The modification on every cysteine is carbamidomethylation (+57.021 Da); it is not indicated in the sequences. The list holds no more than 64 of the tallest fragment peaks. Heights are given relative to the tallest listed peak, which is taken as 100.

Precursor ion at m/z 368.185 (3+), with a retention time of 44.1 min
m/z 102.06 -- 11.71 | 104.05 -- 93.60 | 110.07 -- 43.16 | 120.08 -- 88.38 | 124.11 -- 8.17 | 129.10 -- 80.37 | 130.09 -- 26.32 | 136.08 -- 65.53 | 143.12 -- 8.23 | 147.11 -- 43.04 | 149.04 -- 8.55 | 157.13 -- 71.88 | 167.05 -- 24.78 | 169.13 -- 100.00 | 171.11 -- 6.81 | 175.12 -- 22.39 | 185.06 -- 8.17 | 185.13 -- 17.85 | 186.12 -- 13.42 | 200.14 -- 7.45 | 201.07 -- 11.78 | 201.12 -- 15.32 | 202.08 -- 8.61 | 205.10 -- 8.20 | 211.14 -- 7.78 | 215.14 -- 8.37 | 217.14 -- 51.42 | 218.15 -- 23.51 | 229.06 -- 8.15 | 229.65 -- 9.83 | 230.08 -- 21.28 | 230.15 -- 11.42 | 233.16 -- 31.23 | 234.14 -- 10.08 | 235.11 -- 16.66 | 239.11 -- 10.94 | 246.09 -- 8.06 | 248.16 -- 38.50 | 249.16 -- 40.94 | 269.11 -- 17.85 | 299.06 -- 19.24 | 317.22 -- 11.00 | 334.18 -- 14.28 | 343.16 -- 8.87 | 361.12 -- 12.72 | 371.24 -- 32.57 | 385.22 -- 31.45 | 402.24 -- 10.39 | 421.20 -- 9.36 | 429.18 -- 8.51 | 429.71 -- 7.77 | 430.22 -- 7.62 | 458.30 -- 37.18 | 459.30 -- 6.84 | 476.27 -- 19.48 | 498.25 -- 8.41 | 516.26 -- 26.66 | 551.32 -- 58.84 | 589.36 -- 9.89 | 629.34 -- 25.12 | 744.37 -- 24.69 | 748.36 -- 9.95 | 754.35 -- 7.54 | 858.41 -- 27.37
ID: LMNDLMHTK, 99%
Order not fixed by the main ion series: L1-M2
Peak annotations: 147.11 y1+, 248.16 y2+, 385.22 y3+, 516.26 y4+, 629.34 y5+, 744.37 y6+, 858.41 y7+, 429.71 y7++, 129.10 y1-H2O+, 130.09 y1-NH3+, 230.15 y2-H2O+, 498.25 y4-H2O+, 421.20 y7-NH3++, 217.14 a2+, 343.16 internal NDL, 361.12 internal MND, 104.05 imm M, 110.07 imm H

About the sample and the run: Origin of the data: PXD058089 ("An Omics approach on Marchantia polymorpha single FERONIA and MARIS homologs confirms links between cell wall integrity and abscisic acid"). The sample is from Marchantia polymorpha. Sample details: run type: fraction series; material: thallus with rhizoids; pooled conditions: Tak-1, Tak-2, Mpfer-1, Mpmri-1; extract: strong cation exchange fractionation; fraction: SCX fraction 8. Proteins were proteolysed with trypsin. The fragmentation method was HCD, and the measurements were made on Q Exactive Plus.